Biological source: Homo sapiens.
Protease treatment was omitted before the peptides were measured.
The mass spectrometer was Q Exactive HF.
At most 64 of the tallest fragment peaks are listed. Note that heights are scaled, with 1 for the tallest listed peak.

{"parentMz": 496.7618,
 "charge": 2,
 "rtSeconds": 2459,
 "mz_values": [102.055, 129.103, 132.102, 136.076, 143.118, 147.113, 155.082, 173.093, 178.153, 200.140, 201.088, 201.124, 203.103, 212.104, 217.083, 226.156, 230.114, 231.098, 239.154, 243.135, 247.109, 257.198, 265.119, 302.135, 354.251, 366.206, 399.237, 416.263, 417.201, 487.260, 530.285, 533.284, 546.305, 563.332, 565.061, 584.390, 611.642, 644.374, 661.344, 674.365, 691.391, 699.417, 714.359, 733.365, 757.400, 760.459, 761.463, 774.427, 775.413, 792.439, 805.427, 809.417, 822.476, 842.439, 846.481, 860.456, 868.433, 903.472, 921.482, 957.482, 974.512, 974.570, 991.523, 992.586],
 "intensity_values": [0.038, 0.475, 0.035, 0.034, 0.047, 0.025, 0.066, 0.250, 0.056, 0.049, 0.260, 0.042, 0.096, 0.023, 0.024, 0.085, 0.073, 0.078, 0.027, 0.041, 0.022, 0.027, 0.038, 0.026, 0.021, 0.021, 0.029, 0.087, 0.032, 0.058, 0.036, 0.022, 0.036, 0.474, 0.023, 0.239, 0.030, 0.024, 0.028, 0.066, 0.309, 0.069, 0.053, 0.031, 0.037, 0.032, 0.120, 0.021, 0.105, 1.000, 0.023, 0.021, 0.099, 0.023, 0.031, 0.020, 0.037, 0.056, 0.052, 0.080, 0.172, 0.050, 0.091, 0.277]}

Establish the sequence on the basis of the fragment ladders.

For precursor m/z 496.7618 and charge 2+: neutral mass 991.509 Da.

Start at 19.018 (water plus a proton) and follow the y series from the C-terminus:
y1 132.102: +113.084 = L/I
y3 416.263: +284.161 = possibly Q + R (order not shown)
y4 563.332: +147.069 = F
y5 691.391: +128.059 = Q
y6 792.439: +101.048 = T
y7 921.482: +129.043 = E
Between the last y ion and the whole peptide (MH+): 71.03 = A

b ions, from the N-terminus, starting at a proton (1.007):
b2 201.088: +200.081 = possibly A + E, or C + P (order not shown)
b3 302.135: +101.047 = T
b? 733.365: +431.230 = a gap of unknown composition
What is left from the last b ion to MH+ less water: 241.14 = possibly L/I + Q (order not shown)

Across the two ladders, b 733.365 to the complement of y 416.263: 156.10 = R
Across the two ladders, b 733.365 to the complement of y 132.102: 128.06 = Q

Peptide matched to the spectrum: AETQFRQL, computed mass 991.509 Da. Telling L from I takes more than these masses.

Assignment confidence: confident, 99%
Peak assignments: y1+ = 132.10 | y3+ = 416.26 | y4+ = 563.33 | y5+ = 691.39 | y6+ = 792.44 | y7+ = 921.48 | b2+ = 201.09 | b3+ = 302.14 | b6+ = 733.37 | y2-NH3+ = 243.14 | y3-NH3+ = 399.24 | y4-NH3+ = 546.31 | y5-NH3+ = 674.37 | y6-H2O+ = 774.43 | y6-NH3+ = 775.41 | y7-H2O+ = 903.47 | a2+ = 173.09 | internal ET-CO = 203.10 | internal TQ-H2O = 212.10 | internal TQ = 230.11 | internal ET = 231.10 | internal TQFR = 533.28 | Imm-E = 102.06